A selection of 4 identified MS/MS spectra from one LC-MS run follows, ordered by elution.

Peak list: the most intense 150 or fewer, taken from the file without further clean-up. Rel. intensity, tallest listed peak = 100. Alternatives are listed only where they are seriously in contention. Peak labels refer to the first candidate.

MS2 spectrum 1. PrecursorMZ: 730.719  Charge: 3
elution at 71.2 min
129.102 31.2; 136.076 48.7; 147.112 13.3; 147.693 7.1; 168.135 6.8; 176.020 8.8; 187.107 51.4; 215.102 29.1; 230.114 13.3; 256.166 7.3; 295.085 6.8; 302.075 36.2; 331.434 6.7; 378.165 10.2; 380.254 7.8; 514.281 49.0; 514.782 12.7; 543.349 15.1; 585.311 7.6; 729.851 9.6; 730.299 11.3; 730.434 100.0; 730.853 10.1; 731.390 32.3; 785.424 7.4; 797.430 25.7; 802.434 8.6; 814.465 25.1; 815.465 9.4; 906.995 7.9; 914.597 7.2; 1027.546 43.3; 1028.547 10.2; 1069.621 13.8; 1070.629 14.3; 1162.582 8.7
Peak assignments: 129.10 [y1-H2O] | 136.08 [Imm-Y] | 147.11 [y1] | 187.11 [a2] | 215.10 [b2] | 378.17 [b3] | 514.28 [y10²⁺] | 514.78 [y10²⁺ iso1] | 802.43 [y8] | 1027.55 [y10] | 1028.55 [y10 iso1] | 1162.58 [b10]
Peptide matches:
* DVYTFATHKVPQSIQNAAAK at M+1 (0.90)
Theoretical neutral mass: 2188.1277 Da; Matched intensity: 44%; Protein match: Beta-ketoacyl-[acyl-carrier-protein] synthase III (fabH, A0A3Q8CX95)

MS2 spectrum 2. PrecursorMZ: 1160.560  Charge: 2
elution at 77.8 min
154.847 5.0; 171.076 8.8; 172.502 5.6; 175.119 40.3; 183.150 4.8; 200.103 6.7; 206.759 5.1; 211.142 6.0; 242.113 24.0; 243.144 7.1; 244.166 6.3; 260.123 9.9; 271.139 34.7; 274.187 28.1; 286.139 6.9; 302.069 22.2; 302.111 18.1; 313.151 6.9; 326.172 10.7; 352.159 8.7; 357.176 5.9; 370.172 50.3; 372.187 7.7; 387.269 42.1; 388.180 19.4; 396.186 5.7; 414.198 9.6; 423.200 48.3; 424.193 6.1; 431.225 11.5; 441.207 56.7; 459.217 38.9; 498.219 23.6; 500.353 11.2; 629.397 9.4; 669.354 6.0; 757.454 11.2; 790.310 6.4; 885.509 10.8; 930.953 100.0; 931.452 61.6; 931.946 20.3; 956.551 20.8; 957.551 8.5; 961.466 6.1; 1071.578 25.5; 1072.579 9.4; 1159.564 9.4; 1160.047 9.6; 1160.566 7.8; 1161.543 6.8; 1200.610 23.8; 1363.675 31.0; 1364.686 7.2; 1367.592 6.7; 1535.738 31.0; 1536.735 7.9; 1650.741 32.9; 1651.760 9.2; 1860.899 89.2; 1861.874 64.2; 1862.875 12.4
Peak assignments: 171.08 [b2-H2O] | 175.12 [y1] | 183.15 [PI-CO internal] | 200.10 [AQ internal] | 211.14 [PI internal] | 242.11 [b3-H2O] | 260.12 [b3] | 271.14 [AAGA internal] | 274.19 [y2] | 286.14 [IDG internal] | 313.15 [b4-H2O] | 326.17 [PID internal] | 370.17 [b5-H2O] | 387.27 [y3] | 388.18 [b5] | 431.23 [a6] | 441.21 [b6-H2O] | 459.22 [b6] | 498.22 [PIDGD internal] | 500.35 [y4] | 629.40 [y5] | 669.35 [b8] | 757.45 [y6] | 885.51 [y7] | 930.95 [y16²⁺] | 931.45 [y16²⁺ iso1] | 931.95 [y16²⁺ iso2] | 956.55 [y8] | 957.55 [y8 iso1] | 1071.58 [y9] | 1072.58 [y9 iso1] | 1160.05 [precursor²⁺] | 1200.61 [y10] | 1363.68 [y11] | 1364.69 [y11 iso1] | 1535.74 [y13] | 1536.74 [y13 iso1] | 1650.74 [y14] | 1860.90 [y16]
Peptide matches:
* STAAGAPIDGDYEDAQQEIIVR at M+1 (0.99)
Theoretical neutral mass: 2318.1026 Da; Matched intensity: 77%; Protein match: XRE family transcriptional regulator (BSQ49_04910, A0A3Q8CXE8)

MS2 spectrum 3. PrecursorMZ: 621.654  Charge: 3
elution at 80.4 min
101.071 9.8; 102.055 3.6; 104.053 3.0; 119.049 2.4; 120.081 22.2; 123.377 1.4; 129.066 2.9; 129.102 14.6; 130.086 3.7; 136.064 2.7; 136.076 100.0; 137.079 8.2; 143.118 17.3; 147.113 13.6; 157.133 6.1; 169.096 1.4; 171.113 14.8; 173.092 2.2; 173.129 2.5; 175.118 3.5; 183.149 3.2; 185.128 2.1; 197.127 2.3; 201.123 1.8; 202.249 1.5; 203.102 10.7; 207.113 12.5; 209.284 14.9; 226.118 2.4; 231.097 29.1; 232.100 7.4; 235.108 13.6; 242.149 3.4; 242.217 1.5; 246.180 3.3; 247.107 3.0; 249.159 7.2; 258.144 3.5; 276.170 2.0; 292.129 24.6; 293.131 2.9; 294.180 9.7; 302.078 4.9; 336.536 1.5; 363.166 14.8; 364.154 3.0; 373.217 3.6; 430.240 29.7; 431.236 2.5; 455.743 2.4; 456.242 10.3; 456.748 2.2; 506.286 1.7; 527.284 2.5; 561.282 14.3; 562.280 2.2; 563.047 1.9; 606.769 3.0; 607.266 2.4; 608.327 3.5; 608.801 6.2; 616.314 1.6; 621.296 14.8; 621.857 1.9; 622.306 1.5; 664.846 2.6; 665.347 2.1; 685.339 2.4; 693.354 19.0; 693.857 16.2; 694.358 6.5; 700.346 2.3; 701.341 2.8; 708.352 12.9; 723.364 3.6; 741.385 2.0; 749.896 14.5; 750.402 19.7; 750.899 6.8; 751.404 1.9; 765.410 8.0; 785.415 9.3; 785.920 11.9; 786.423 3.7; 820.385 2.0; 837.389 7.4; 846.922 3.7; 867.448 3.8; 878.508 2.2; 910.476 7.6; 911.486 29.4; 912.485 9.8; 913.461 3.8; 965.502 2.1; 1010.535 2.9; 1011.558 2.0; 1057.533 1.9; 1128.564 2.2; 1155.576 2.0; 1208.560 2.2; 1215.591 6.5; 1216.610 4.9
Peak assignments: 101.07 [a2] | 120.08 [Imm-F] | 129.07 [b2] | 129.10 [y1-H2O] | 130.09 [y1-NH3] | 136.08 [Imm-Y] | 137.08 [Imm-Y iso1] | 143.12 [IG-CO internal] | 147.11 [y1] | 157.13 [AI-CO internal] | 171.11 [IG internal] | 173.13 [LS-CO internal] | 185.13 [AI internal] | 201.12 [LS internal] | 207.11 [AY-CO internal] | 235.11 [AY internal] | 242.15 [AIG internal] | 258.14 [GLS internal] | 276.17 [y2-H2O] | 292.13 [b3] | 293.13 [b3 iso1] | 294.18 [y2] | 363.17 [b4] | 561.28 [b11-NH3²⁺] | 664.85 [y11²⁺] | 665.35 [y11²⁺ iso1] | 693.35 [y12²⁺] | 693.86 [y12²⁺ iso1] | 694.36 [y12²⁺ iso2] | 723.36 [y6] | 741.39 [y13-NH3²⁺] | 749.90 [y13²⁺] | 750.40 [y13²⁺ iso1] | 750.90 [y13²⁺ iso2] | 751.40 [y13²⁺ iso3] | 785.42 [y14²⁺] | 785.92 [y14²⁺ iso1] | 786.42 [y14²⁺ iso2] | 965.50 [y8] | 1128.56 [y9] | 1215.59 [y10]
Peptide matches:
* GAYAIGLSYNKDSNLFK at M+2 (0.99)
Theoretical neutral mass: 1859.9418 Da; Matched intensity: 58%; Protein match: Phosphosugar isomerase (BSQ50_11575, A0A3Q8CI18)

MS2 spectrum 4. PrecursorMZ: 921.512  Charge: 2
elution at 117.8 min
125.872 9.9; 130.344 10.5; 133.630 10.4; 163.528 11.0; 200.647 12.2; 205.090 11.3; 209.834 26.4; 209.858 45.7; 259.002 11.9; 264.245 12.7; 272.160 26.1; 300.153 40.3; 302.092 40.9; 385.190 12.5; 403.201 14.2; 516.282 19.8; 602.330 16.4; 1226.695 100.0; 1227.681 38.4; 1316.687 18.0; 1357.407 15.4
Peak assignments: 272.16 [b3] | 385.19 [b4-H2O] | 403.20 [b4] | 516.28 [b5] | 602.33 [y5]
Peptide matches:
* SALMLVPEIALTPQMVK at M+1 (0.90)
Theoretical neutral mass: 1840.0202 Da; Matched intensity: 18%; Protein match: Replication restart protein PriA (priA, A0A3S6QQV6)

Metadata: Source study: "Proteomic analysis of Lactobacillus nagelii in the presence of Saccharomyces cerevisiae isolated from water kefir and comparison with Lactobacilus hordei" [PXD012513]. Proteolysis was carried out with trypsin. Measured on Q Exactive HF (HCD).